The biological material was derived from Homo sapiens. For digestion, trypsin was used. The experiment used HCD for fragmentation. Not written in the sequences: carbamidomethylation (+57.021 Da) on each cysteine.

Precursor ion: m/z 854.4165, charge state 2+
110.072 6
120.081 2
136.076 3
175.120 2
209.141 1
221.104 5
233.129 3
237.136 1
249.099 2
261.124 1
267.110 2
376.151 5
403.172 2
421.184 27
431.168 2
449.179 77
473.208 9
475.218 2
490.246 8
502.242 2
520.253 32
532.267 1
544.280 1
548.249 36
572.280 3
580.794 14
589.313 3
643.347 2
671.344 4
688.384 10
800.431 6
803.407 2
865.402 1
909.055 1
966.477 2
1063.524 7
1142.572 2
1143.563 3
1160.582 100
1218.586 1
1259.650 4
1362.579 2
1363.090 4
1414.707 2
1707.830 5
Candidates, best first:
1. (pyro)-QAEHVPPYDVVPSMR (confidence 99%)
Bonds covered: 9 of 14 | Measured neutral mass: 1706.818 Da | Order not fixed by the main ion series: Q1-H4, P12-M14
Annotation:
110.072 6 Imm-H
120.081 2 ?
136.076 3 Imm-Y
175.120 2 y1
209.141 1 internal HV-CO
221.104 5 ?
233.129 3 internal PY-CO
237.136 1 internal HV
249.099 2 internal EH-H2O
261.124 1 internal PY
267.110 2 internal EH
376.151 5 internal PYD
403.172 2 ?
421.184 27 a4
431.168 2 b4-H2O
449.179 77 b4
473.208 9 internal PPYD
475.218 2 internal PYDV
490.246 8 y4
502.242 2 ?
520.253 32 a5
532.267 1 y9²⁺
544.280 1 ?
548.249 36 b5
572.280 3 ?
580.794 14 y10²⁺
589.313 3 y5
643.347 2 ?
671.344 4 internal PPYDVV
688.384 10 y6
800.431 6 ?
803.407 2 y7
865.402 1 ?
909.055 1 ?
966.477 2 y8
1063.524 7 y9
1142.572 2 y10-H2O
1143.563 3 y10-NH3
1160.582 100 y10
1218.586 1 b11
1259.650 4 y11
1362.579 2 ?
1363.090 4 ?
1414.707 2 ?
1707.830 5 p